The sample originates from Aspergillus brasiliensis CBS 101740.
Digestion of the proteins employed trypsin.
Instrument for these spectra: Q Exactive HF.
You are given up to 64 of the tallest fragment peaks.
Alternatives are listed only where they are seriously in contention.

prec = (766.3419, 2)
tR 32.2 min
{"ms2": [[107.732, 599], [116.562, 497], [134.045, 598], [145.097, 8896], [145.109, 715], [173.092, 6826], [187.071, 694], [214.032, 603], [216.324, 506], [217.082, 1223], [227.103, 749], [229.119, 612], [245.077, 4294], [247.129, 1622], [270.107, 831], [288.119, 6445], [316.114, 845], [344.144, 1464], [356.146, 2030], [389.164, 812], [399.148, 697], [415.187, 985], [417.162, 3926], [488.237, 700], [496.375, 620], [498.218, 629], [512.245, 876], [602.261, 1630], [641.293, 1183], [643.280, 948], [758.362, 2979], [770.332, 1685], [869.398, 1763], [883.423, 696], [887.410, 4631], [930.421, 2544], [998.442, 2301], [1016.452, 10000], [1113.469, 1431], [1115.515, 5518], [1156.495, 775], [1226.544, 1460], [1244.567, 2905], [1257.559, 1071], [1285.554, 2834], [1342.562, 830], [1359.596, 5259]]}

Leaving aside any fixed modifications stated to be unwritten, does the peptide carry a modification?
No, none to report.

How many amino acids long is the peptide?
It has 13 residues.

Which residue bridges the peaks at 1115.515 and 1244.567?
Observed difference: 129.052. Matching residue: glutamate (E). Residue mass: 129.043.

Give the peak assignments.
134.045: y1
145.097: a2
173.092: b2
187.071: internal AD
217.082: internal DE-CO
227.103: internal PE
229.119: y2-H2O
245.077: internal DE
247.129: y2
270.107: b3-H2O
288.119: b3
316.114: internal ADE
344.144: internal DEV
356.146: internal PEE
389.164: a4
399.148: b4-H2O
417.162: b4
498.218: b5-H2O
512.245: internal EERP
602.261: y5
643.280: b11++
758.362: y6
869.398: y7-H2O
887.410: y7
930.421: b8
998.442: y8-H2O
1016.452: y8
1115.515: y9
1156.495: b10
1226.544: y10-H2O
1244.567: y10
1257.559: a11
1285.554: b11
1342.562: y11-NH3
1359.596: y11

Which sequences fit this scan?
TADEVEERPEELD
Probability correct: 0.99

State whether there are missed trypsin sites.
No, none.

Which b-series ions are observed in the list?
b2, b3, b4, b8, b10 and b11.